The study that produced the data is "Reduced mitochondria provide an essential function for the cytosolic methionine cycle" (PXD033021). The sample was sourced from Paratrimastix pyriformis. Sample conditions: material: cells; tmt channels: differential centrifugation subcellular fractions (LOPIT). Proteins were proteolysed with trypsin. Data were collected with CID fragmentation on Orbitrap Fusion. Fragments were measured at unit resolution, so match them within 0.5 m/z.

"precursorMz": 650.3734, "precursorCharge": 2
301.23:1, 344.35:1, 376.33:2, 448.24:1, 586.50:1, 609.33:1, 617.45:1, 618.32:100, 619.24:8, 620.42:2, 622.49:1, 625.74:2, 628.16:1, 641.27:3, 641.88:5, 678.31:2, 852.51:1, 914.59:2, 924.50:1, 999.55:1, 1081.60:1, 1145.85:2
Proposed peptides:
* [+229.1629]-AFTEM[+15.9949]VK[+229.1629], 0.75
Neutral mass: 1298.732 Da
Annotation: [(301.23, "b1"), (376.33, "y1"), (641.27, "precursor-H2O++"), (924.50, "b6")]